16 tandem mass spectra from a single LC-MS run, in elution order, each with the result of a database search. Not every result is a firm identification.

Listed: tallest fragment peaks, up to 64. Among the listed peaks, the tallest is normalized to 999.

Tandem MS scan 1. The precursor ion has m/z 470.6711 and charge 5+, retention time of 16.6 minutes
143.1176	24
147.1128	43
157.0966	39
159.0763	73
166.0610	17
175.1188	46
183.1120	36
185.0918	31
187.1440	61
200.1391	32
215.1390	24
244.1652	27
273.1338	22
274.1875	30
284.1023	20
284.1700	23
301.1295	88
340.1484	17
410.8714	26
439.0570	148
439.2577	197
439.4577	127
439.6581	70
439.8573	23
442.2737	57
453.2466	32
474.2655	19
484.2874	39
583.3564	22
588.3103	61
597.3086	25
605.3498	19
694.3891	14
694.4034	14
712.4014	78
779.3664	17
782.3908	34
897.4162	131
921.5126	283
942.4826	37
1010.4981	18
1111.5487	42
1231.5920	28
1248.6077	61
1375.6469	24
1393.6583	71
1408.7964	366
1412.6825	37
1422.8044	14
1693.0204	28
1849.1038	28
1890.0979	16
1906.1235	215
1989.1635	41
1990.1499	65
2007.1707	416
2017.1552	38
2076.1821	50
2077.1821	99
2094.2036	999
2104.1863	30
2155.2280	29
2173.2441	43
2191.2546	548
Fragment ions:
175.1188	y1 +R
1422.8044	y12
1693.0204	y14 +K(me)K
1849.1038	y16 +GV
1906.1235	y17 +G
2007.1707	y18 +T
2094.2036	y19 +S
2191.2546	y20 +P
439.0570	y20^5
159.0763	b2 +SA
1989.1635	y18-H2O
1990.1499	y18-NH3
2076.1821	y19-H2O
2077.1821	y19-NH3
2173.2441	y20-H2O
157.0966	int. GV
185.0918	int. PS
439.2577	y20^5 isotope
439.4577	y20^5 2nd isotope
439.6581	y20^5 3rd isotope
Proposed sequence: SAPSTGGVK(me)KPHRYRPGTVALR
Chance of being right: 20%
Other candidates: SAPSTGGVKK(me)PHRYRPGTVALR [15%]

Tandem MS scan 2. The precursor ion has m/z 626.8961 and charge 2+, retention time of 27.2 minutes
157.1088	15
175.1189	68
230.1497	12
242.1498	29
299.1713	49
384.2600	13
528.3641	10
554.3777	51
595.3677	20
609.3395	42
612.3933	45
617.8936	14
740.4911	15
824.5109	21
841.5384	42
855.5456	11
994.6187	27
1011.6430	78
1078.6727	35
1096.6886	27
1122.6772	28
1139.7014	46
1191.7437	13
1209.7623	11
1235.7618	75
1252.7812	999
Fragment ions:
175.1189	y1 +R
612.3933	y5
740.4911	y6 +K
841.5384	y7 +T
1011.6430	y9 +GI
1139.7014	y10 +Q
242.1498	b2 +IQ
299.1713	b3 +G
1078.6727	b10
157.1088	y1-H2O
595.3677	y5-NH3
824.5109	y7-NH3
994.6187	y9-NH3
1122.6772	y10-NH3
617.8936	prec-H2O^2
1252.7812	prec
Proposed sequence: IQGITKPAIRR
Chance of being right: 99%
Other candidates: nothing close
Theoretical neutral mass: 1251.7775 Da
Bond coverage: 7 of 10
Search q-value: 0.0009
Termini: one end was not made by the enzyme

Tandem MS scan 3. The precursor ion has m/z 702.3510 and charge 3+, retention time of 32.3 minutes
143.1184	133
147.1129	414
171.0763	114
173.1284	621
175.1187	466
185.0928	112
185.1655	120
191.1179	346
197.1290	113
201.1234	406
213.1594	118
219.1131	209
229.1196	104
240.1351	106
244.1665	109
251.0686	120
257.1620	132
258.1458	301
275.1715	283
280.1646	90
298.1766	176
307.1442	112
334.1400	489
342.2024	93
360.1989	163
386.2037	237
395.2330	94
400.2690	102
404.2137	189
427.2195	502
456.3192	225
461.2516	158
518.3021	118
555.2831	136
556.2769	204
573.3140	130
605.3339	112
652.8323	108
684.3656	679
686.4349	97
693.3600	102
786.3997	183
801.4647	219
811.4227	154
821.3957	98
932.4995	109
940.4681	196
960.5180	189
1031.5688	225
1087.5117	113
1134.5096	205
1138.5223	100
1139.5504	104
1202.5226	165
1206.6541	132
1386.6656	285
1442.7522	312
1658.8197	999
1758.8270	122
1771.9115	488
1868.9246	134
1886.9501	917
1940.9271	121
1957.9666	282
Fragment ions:
147.1129	y1 +K
686.4349	y6
801.4647	y7 +D
1442.7522	y13
786.3997	y14^2 +E
1658.8197	y15 +S
1771.9115	y16 +L
1886.9501	y17 +D
1957.9666	y18 +A
219.1131	b2 +FA
334.1400	b3 +D
201.1234	y2-NH3
821.3957	y15-NH3^2
1868.9246	y17-H2O
1940.9271	b18-H2O
191.1179	a2
Proposed sequence: FADLSEAANRNN(deam)DALRQAK
Chance of being right: 40%
Other candidates: FADLSEAAN(deam)RNNDALRQAK [25%]; FADLSEAANRN(deam)NDALRQAK [25%]

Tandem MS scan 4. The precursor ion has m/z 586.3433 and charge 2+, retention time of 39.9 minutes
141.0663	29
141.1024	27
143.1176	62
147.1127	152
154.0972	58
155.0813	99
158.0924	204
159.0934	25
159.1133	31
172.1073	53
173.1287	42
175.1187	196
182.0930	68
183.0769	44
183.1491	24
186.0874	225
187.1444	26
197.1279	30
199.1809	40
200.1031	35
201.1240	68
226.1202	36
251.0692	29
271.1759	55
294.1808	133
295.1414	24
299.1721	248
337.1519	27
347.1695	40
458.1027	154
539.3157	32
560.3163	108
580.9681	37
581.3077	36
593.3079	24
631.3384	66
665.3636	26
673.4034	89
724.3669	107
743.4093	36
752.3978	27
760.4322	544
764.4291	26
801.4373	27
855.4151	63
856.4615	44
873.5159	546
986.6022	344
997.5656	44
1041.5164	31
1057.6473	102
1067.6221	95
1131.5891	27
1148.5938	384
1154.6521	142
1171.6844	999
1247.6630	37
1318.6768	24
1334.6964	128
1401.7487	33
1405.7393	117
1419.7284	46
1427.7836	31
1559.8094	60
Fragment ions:
175.1187	y1 +R
347.1695	y3 +GD
560.3163	y5 +AK(me)
673.4034	y6 +L
760.4322	y7 +S
873.5159	y8 +L
986.6022	y9 +L
1057.6473	y10 +A
186.0874	b2 +NA
299.1721	b3 +L
997.5656	b10
743.4093	y7-NH3
158.0924	a2
271.1759	a3
1171.6844	prec
173.1287	int. LS-CO
201.1240	int. LS
Proposed sequence: NALLSLAK(me)GDR
Chance of being right: 85%
Other candidates: nothing close
Theoretical neutral mass: 1170.6721 Da
Bond coverage: 8 of 10
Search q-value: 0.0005

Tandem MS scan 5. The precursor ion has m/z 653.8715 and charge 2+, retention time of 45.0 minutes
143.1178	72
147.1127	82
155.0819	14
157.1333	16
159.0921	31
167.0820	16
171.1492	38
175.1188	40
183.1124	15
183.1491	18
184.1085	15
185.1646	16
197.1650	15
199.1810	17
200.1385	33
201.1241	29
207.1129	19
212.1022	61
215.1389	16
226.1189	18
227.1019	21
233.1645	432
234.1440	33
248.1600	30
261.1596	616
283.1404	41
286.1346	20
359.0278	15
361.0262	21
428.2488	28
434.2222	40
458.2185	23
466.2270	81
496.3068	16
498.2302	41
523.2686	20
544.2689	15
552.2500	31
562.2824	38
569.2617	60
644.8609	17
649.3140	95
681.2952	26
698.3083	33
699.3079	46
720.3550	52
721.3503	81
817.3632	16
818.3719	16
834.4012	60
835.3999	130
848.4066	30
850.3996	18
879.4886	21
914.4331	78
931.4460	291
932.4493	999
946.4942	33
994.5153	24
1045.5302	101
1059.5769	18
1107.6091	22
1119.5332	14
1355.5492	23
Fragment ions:
147.1127	y1 +K
248.1600	y2 +T
879.4886	y8
994.5153	y9 +D
1107.6091	y10 +L
200.1385	b2 +GK(me)
428.2488	b4 +LD
946.4942	b9
1059.5769	b10 +L
183.1124	b2-NH3
644.8609	prec-H2O^2
Proposed sequence: GK(me)LDVQFSGLTK
Chance of being right: 40%
Other candidates: nothing close

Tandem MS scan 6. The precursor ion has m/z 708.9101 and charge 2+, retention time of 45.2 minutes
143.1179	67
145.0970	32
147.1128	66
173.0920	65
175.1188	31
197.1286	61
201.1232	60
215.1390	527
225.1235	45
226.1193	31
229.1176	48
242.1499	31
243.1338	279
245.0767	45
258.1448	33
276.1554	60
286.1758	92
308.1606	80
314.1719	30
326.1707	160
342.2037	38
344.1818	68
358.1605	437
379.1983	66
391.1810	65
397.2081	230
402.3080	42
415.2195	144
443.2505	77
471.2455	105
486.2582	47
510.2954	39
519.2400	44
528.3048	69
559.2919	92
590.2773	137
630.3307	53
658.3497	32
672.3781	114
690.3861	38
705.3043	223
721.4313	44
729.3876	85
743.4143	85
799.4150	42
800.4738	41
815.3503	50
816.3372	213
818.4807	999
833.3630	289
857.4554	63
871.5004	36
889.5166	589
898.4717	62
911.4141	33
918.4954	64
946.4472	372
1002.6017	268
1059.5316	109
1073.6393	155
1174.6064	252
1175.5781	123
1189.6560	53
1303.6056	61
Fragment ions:
147.1128	y1 +K
402.3080	y3 +K(me)I
721.4313	y6 +STM
818.4807	y7 +P
889.5166	y8 +A
1002.6017	y9 +L
1073.6393	y10 +A
243.1338	b2 +EI
344.1818	b3 +T
415.2195	b4 +A
528.3048	b5 +L
800.4738	y7-H2O
871.5004	y8-H2O
225.1235	b2-H2O
326.1707	b3-H2O
397.2081	b4-H2O
510.2954	b5-H2O
215.1390	a2
145.0970	int. TA-CO
173.0920	int. TA
286.1758	int. ITA
559.2919	int. PSTMK(me)
672.3781	int. PSTMK(me)I
Proposed sequence: EITALAPSTMK(me)IK
Chance of being right: 80%
Other candidates: EITALAPSTMKIK(me) [10%]

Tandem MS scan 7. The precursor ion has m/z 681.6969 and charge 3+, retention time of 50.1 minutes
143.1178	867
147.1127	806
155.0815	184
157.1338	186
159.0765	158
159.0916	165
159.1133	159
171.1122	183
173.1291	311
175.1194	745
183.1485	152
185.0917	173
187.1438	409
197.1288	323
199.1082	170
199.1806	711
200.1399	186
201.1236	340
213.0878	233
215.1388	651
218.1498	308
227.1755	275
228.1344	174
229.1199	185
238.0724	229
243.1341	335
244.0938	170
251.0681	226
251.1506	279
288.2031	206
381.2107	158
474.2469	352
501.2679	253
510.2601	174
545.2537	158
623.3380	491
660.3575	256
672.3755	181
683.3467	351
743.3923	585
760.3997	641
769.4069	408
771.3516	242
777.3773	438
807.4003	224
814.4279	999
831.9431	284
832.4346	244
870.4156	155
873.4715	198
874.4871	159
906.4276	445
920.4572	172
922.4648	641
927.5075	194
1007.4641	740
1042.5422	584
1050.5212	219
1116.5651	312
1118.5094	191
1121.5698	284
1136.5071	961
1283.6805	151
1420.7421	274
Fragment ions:
147.1127	y1 +K
218.1498	y2 +A
381.2107	y3 +Y
510.2601	y4 +E
623.3380	y5 +L
760.3997	y6 +H
873.4715	y7 +L
1116.5651	y9 +DQ
501.2679	b4
743.3923	b6 +LE
814.4279	b7 +A
927.5075	b8 +I
1042.5422	b9 +D
1283.6805	b11 +QL
1420.7421	b12 +H
831.9431	b14^2 +LE
200.1399	y2-H2O
201.1236	y2-NH3
213.0878	b2-H2O
Proposed sequence: TEK(me)QLEAIDQLHLEYAK
Chance of being right: 80%
Other candidates: TE(me)KQLEAIDQLHLEYAK [5%]

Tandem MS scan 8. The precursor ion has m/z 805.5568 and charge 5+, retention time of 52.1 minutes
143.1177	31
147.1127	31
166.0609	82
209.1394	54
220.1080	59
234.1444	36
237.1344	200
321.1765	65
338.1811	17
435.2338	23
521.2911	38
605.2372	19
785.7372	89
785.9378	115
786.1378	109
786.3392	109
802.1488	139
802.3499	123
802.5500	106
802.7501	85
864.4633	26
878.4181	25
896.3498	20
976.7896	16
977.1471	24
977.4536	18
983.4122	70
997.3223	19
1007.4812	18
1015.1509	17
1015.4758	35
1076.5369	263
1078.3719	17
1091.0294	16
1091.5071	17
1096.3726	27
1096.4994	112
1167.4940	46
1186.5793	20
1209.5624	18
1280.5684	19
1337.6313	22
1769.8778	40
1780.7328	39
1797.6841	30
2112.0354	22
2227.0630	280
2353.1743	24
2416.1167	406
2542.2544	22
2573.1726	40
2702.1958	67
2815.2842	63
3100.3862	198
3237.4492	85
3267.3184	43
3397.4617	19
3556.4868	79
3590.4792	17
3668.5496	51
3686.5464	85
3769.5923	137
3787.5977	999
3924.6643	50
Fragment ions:
147.1127	y1 +K
234.1444	y2 +S
321.1765	y3 +S
521.2911	y5 +SI
878.4181	y8 +NQD
1167.4940	y10 +C(cam)E
1280.5684	y11 +I
1769.8778	y15
2112.0354	y18 +RAD
2227.0630	y19 +D
2573.1726	y22 +C(cam)AD
2702.1958	y23 +E
2815.2842	y24 +L
976.7896	y25^3 +L
1015.1509	y26^3 +D
3100.3862	y27 +G
3237.4492	y28 +H
3397.4617	y29 +C(cam)
3686.5464	y31 +EC(cam)
3787.5977	y32 +T
3924.6643	y33 +H
785.7372	y33^5
237.1344	b2 +VH
338.1811	b3 +T
1096.3726	b9
605.2372	b10^2 +L
1797.6841	b15
3590.4792	b30
3668.5496	y31-H2O
3769.5923	y32-H2O
1078.3719	b9-H2O
209.1394	a2
802.1488	prec-NH3^5
785.9378	y33^5 isotope
786.1378	y33^5 2nd isotope
786.3392	y33^5 3rd isotope
802.3499	prec-NH3^5 isotope
802.5500	prec-NH3^5 2nd isotope
802.7501	prec-NH3^5 3rd isotope
Proposed sequence: VHTEC(cam)C(cam)HGDLLEC(cam)ADDRADLAK(me)YIC(cam)ENQDSISSK
Chance of being right: 75%
Other candidates: nothing close

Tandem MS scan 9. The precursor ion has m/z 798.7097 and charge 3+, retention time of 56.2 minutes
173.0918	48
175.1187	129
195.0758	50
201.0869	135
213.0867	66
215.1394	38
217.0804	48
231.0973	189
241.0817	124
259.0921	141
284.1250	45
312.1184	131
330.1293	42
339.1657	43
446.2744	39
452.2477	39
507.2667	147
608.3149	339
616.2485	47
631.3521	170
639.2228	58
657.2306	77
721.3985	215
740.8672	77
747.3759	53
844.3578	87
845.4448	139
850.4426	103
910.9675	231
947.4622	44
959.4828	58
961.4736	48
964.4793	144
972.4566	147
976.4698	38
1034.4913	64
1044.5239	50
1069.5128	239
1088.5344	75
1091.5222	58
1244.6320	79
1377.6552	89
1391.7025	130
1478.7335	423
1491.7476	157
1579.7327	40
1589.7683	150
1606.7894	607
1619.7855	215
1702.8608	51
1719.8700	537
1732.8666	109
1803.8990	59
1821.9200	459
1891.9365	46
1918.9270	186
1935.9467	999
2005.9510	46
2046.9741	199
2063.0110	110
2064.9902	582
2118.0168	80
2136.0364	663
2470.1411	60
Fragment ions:
175.1187	y1 +R
446.2744	y4 +SLA
631.3521	y6 +NA
845.4448	y8 +VD
1088.5344	y10 +QD
1244.6320	y11 +R
1391.7025	y12 +F
1478.7335	y13 +S
1606.7894	y14 +Q
1719.8700	y15 +L
910.9675	y16^2 +T
1935.9467	y17 +N(deam)
2064.9902	y18 +E
2136.0364	y19 +A
259.0921	b2 +EE
330.1293	b3 +A
1589.7683	y14-NH3
1702.8608	y15-NH3
1803.8990	y16-NH3
1918.9270	y17-NH3
2046.9741	y18-H2O
2118.0168	y19-H2O
241.0817	b2-H2O
312.1184	b3-H2O
657.2306	b6-H2O
231.0973	a2
173.0918	int. EA-CO
201.0869	int. EA
215.1394	int. TL
217.0804	int. N(deam)T
Proposed sequence: EEAEN(deam)TLQSFRQDVDNASLAR
Chance of being right: 98%
Other candidates: nothing close
Theoretical neutral mass: 2393.1095 Da
Bond coverage: 14 of 20
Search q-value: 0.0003

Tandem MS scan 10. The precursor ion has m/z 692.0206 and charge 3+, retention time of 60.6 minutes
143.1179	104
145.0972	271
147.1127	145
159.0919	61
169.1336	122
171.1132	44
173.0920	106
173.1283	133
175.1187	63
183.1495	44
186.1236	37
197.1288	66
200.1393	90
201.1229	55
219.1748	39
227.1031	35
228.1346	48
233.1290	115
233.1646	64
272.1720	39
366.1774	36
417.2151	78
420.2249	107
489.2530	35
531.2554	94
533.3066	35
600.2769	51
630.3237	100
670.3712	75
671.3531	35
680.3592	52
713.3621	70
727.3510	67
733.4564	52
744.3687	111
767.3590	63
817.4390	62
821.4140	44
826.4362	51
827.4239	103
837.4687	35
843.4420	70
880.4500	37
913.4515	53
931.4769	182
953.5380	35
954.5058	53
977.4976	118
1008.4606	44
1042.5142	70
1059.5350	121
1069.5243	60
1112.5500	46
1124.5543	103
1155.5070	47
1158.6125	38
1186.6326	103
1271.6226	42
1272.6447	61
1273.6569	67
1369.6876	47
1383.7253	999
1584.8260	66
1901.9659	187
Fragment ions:
147.1127	y1 +K
420.2249	y3 +SW
533.3066	y4 +I
670.3712	y5 +H
817.4390	y6 +F
931.4769	y7 +N
1059.5350	y8 +Q
1158.6125	y9 +V
1272.6447	y10 +N
1901.9659	y15
173.0920	b2 +TA
1042.5142	y8-NH3
145.0972	a2
417.2151	int. PYK(fo)
531.2554	int. PYK(fo)N
630.3237	int. PYK(fo)NV
744.3687	int. PYK(fo)NVN
159.0919	immonium W
1273.6569	y10 isotope
Proposed sequence: TAPYK(fo)NVNVQNFHISWK
Chance of being right: 90%
Other candidates: nothing close
Theoretical neutral mass: 2073.0432 Da
Bond coverage: 10 of 16
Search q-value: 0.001

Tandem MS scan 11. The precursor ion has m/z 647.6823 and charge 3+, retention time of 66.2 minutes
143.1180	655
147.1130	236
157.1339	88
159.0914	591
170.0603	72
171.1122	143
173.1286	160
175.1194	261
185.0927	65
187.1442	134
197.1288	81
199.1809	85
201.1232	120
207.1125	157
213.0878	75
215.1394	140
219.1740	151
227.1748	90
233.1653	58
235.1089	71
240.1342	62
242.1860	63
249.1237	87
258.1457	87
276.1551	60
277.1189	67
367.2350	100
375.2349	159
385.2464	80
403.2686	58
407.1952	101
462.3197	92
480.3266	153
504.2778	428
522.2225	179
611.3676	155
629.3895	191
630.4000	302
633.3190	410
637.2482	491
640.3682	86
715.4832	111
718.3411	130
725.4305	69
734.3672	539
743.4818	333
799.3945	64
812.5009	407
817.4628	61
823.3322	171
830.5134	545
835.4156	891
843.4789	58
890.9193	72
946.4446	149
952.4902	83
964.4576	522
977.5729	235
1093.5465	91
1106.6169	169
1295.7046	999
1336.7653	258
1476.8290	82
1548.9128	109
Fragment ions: nothing assigned
Proposed sequence: no reliable match

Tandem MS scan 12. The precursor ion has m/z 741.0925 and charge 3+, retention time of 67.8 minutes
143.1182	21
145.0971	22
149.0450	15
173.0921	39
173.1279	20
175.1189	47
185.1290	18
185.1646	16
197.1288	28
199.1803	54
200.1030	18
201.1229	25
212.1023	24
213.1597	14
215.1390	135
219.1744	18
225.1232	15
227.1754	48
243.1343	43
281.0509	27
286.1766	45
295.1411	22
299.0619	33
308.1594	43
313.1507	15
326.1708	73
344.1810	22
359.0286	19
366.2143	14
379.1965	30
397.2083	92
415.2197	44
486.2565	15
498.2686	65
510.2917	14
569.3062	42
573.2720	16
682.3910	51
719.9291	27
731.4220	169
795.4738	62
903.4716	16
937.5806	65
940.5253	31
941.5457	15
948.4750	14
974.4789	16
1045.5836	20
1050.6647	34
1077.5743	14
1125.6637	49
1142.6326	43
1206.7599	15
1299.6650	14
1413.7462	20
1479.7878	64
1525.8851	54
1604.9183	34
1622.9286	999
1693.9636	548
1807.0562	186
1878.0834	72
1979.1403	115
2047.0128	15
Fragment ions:
175.1189	y1 +R
498.2686	y4 +PPE
569.3062	y5 +A
682.3910	y6 +I
795.4738	y7 +I
1206.7599	y10 +KIK(ac)
719.9291	y12^2 +TM
1525.8851	y13 +S
1622.9286	y14 +P
1693.9636	y15 +A
1807.0562	y16 +L
1878.0834	y17 +A
1979.1403	y18 +T
243.1343	b2 +EI
344.1810	b3 +T
415.2197	b4 +A
1604.9183	y14-H2O
225.1232	b2-H2O
326.1708	b3-H2O
397.2083	b4-H2O
510.2917	b5-H2O
215.1390	a2
145.0971	int. TA-CO
173.0921	int. TA
185.1290	int. AL
199.1803	int. II-CO
227.1754	int. II
286.1766	int. ITA
143.1182	immonium K(ac)
Proposed sequence: EITALAPSTMKIK(ac)IIAPPER
Chance of being right: 50%
Other candidates: EITALAPSTMK(ac)IKIIAPPER [35%]

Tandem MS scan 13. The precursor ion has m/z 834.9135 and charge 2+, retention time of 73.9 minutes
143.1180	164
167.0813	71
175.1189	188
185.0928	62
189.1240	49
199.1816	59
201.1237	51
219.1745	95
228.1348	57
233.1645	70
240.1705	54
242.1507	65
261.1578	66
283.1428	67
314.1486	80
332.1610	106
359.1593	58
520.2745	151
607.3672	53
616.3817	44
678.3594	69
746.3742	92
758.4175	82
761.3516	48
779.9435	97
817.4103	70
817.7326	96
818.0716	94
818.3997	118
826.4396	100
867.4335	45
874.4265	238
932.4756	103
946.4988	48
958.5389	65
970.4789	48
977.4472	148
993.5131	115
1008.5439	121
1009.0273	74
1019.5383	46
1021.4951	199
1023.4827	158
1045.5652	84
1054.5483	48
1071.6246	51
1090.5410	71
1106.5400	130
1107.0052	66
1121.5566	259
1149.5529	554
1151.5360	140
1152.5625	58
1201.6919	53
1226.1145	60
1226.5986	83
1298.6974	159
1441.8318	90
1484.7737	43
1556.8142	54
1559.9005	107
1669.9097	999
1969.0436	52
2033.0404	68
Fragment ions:
189.1240	y2 +LG
520.2745	y5 +PSF
874.4265	b7
1021.4951	b8 +F
1149.5529	b9 +Q
1121.5566	a9
Proposed sequence: FRC(cam)PEALFQPSFLG
Chance of being right: 45%
Other candidates: FRC(cam)PEAIFQPSFLG [45%]

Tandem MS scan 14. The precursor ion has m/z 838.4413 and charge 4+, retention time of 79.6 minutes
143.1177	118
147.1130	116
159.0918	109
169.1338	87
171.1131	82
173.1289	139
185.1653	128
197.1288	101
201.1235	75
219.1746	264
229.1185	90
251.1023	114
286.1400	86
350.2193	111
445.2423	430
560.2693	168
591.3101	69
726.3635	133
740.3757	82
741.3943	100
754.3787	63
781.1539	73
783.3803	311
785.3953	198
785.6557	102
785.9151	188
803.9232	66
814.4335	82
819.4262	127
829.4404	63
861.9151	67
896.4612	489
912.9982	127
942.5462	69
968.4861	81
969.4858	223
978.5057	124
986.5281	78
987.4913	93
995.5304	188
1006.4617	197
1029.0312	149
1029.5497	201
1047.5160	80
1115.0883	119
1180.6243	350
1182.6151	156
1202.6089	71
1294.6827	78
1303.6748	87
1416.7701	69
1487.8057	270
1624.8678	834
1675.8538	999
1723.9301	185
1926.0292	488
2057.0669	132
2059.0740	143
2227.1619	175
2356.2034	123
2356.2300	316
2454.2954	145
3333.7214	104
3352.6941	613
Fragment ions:
147.1130	y1 +K
445.2423	y5
560.2693	y6 +D
1303.6748	y13
1416.7701	y14 +I
1487.8057	y15 +A
1624.8678	y16 +H
1723.9301	y17 +V
912.9982	y18^2 +T
1926.0292	y19 +T
2057.0669	y20 +M
1029.0312	y20^2
2227.1619	y22 +GL
2356.2300	y23 +E
350.2193	b3 +VIH
726.3635	b6 +DNF
783.3803	b7 +G
896.4612	b8 +I
995.5304	b9 +V
591.3101	b11^2 +EG
1294.6827	b12 +L
803.9232	y16-H2O^2
978.5057	b9-NH3
185.1653	a2
143.1177	int. GI-CO
171.1131	int. GI
173.1289	int. TV-CO
201.1235	int. TV
229.1185	int. VE
286.1400	int. VEG
Proposed sequence: VIHDNFGIVEGLMTTVHAITATQK(me)TVDGPSGK
Chance of being right: 80%
Other candidates: nothing close

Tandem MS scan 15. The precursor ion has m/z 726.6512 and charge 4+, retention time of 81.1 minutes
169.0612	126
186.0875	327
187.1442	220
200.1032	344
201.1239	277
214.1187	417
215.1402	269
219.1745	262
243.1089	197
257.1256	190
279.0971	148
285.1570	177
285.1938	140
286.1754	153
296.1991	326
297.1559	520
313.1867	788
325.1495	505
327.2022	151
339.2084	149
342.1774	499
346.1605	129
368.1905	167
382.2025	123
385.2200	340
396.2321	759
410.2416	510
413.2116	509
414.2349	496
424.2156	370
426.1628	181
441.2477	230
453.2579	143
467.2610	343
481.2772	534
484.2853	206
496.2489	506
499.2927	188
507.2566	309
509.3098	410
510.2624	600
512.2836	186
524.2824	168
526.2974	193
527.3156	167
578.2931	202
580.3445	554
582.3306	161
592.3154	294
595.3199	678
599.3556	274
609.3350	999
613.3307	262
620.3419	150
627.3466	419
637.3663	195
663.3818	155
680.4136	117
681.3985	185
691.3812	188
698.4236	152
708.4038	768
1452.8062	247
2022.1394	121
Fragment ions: nothing assigned
Proposed sequence: unidentified

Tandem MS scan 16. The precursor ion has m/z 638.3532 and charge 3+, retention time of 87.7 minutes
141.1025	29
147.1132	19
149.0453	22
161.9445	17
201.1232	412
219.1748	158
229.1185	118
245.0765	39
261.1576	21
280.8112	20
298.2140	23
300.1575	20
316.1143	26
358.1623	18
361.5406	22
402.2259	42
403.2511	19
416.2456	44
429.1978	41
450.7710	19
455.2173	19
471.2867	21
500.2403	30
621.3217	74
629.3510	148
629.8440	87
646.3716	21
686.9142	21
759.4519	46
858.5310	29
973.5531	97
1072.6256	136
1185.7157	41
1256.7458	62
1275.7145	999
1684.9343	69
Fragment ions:
147.1132	y1 +K
646.3716	y5
759.4519	y6 +I
858.5310	y7 +V
973.5531	y8 +D
1072.6256	y9 +V
1185.7157	y10 +L
1256.7458	y11 +A
1684.9343	y15
229.1185	b2 +DL
300.1575	b3 +A
629.3510	y5-NH3
201.1232	a2
245.0765	int. DE
298.2140	int. LAL
316.1143	int. ADE
358.1623	int. DEL
429.1978	int. LADE
Proposed sequence: DLADELALVDVIEDK(me)LK
Chance of being right: 70%
Other candidates: DLADELALVDVIE(me)DKLK [10%]; DLADELALVDVIED(me)KLK [5%]

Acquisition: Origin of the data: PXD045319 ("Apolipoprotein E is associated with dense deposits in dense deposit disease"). Taxon: Homo sapiens. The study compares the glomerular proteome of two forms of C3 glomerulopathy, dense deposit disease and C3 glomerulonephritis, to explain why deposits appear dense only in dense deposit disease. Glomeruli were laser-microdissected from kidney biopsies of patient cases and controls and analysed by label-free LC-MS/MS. FFPE kidney sections; glomeruli laser-microdissected, heat-extracted in Tris/zwittergent, reduced (TCEP), alkylated, trypsin/LysC digested; nanoLC C18 80-min gradient, DDA on Orbitrap Exploris 480 or Q Exactive HF. Proteolytic enzyme: trypsin.